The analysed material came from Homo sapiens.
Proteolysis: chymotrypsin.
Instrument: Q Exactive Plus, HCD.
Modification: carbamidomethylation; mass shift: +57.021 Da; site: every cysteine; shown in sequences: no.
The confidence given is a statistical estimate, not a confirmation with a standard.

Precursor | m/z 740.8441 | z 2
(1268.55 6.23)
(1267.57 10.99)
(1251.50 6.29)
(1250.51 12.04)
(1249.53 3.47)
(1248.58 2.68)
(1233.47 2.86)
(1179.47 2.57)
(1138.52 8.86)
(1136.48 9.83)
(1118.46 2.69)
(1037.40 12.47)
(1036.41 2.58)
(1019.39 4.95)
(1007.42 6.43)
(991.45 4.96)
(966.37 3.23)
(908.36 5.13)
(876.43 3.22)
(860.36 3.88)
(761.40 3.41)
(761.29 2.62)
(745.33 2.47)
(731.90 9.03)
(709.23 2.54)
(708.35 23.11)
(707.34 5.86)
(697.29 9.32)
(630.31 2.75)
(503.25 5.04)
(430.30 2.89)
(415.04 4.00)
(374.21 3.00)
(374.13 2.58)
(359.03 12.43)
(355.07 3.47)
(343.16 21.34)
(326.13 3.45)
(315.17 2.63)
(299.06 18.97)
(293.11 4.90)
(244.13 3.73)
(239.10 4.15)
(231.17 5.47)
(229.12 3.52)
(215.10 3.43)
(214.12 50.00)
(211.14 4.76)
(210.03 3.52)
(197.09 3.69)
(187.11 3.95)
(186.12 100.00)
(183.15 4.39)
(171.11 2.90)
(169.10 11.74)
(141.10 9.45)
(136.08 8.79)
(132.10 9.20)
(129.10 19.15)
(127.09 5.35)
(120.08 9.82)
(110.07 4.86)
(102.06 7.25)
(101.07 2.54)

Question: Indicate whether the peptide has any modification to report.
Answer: Yes. Modification list: deamidation on Q8.

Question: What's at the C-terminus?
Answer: Leucine or isoleucine, symbol L/I.

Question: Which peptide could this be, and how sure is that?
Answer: NVEFDDSQ(+0.98)DKAVL 95%

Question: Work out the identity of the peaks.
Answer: E immonium 102.06, F immonium 120.08, y1 132.10, internal AV 171.11, a2 186.12, b2-NH3 197.09, b2 214.12, internal VE 229.12, y2 231.17, internal DK 244.13, a3 315.17, b3-NH3 326.13, b3 343.16, y4 430.30, y7 761.40, y8 876.43, y9 991.45, y10 1138.52, b10 1179.47, b11-NH3 1233.47, b11 1250.51, y11 1267.57

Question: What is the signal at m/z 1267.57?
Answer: The ion at m/z 1267.57 is y11, corresponding to the last 11 residues (EFDDSQDKAVL), charge 1+.

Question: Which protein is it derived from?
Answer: Carbonic anhydrase 2 (CA2, P00918), residues 67 to 79.